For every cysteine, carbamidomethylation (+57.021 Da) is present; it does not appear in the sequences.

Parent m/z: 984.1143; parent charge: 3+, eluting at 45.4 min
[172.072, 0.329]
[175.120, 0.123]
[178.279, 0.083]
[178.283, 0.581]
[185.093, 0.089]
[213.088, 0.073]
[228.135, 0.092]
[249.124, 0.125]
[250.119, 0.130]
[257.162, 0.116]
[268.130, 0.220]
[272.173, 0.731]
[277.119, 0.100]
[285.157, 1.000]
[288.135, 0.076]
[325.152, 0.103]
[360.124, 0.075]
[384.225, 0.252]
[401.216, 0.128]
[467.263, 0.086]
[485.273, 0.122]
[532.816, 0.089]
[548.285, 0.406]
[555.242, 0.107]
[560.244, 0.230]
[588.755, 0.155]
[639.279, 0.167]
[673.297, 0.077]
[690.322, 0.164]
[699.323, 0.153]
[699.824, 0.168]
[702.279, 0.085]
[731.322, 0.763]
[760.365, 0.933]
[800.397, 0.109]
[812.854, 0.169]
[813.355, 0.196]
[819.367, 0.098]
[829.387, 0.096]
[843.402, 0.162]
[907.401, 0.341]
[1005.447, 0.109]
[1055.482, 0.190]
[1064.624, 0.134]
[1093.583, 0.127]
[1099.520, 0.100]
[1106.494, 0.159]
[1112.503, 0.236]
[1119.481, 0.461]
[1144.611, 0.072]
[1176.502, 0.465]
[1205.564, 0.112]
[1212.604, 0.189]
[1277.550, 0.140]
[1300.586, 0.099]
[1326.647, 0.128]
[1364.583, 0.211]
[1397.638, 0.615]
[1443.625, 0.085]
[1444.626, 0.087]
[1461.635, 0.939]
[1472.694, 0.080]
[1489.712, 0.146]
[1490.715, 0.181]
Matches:
  NGIVTWEGQNLNYPSTGPDM(+15.99)PDFEPR (secure, 99%)
PTMs: oxidation on M20
Formula: C129H188N34O44S
Mass error: -1.0 ppm
Intensity explained: 85%
Backbone bonds with an ion: 19 of 25
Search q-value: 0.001
Measured neutral mass: 2949.321 Da
Labelled peaks: 172.07 (b(2)); 175.12 (y(1)); 185.09 (int PS); 213.09 (int PD); 228.14 (int NL); 249.12 (int FE-CO); 257.16 (a(3)); 268.13 (b(3)-NH3); 272.17 (y(2)); 277.12 (int FE); 285.16 (b(3)); 288.14 (int TW); 360.12 (int PDM(+15.99)); 384.23 (b(4)); 401.22 (y(3)); 467.26 (b(5)-H2O); 485.27 (b(5)); 548.29 (y(4)); 555.24 (int PSTGPD); 560.24 (y(9)++); 588.76 (y(10)++); 639.28 (y(11)++); 699.32 (y(13)-CH4SO++); 699.82 (y(13)-CH4SO++ isotope); 731.32 (y(13)++); 760.37 (y(6)); 800.40 (b(7)); 812.85 (y(14)++); 813.36 (y(14)++ isotope); 843.40 (y(7)-CH4SO); 907.40 (y(7)); 1055.48 (y(9)-CH4SO); 1099.52 (b(10)); 1112.50 (y(10)-CH4SO); 1119.48 (y(9)); 1176.50 (y(10)); 1212.60 (b(11)); 1277.55 (y(11)); 1300.59 (y(12)-CH4SO); 1326.65 (b(12)); 1364.58 (y(12)); 1397.64 (y(13)-CH4SO); 1443.63 (y(13)-H2O); 1444.63 (y(13)-H2O isotope); 1461.64 (y(13)); 1472.69 (b(13)-NH3); 1489.71 (b(13)); 1490.72 (b(13) isotope)

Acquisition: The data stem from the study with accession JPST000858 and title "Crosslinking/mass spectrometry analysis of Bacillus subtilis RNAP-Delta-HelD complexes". The sample: organism: Bacillus subtilis; material: purified RNA polymerase complex; genotype: RNAP from helD and rpoE (delta) deletion strain; treatment: delta added; extract: SEC-enriched crosslinked peptides; fraction: SEC fraction 6. The protease here was trypsin. Data acquired on Orbitrap Fusion Lumos.